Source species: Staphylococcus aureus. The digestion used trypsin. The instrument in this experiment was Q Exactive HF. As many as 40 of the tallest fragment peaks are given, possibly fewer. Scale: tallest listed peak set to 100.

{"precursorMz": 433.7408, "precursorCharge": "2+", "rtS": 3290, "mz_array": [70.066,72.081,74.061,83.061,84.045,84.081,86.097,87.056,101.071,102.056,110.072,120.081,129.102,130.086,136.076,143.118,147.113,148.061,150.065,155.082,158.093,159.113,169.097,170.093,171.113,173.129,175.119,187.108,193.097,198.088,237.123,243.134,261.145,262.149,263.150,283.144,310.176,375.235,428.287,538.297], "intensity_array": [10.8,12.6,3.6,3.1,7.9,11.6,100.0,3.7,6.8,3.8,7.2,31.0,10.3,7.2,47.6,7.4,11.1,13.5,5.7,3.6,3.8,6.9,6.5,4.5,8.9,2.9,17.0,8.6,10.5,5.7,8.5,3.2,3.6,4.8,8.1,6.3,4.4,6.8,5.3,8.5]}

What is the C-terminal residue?
Arginine, i.e. R.

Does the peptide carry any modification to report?
No, none to report.

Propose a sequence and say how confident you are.
QSIYSLR
Probability correct: 95%
Other contenders: none

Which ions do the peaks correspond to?
175.119 y1, 375.235 y3, 538.297 y4, 158.093 y1-NH3, 261.145 y4-NH3²⁺, 198.088 b2-H2O, 101.071 a1, 84.045 imm. Q-NH3, 86.097 imm. L/I, 136.076 imm. Y

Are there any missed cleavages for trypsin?
No missed sites.

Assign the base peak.
m/z 86.097 is imm. L/I: the immonium ion of leucine or isoleucine.

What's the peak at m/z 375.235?
Identity of m/z 375.235: y3 - the last 3 residues (SLR), charge 1+.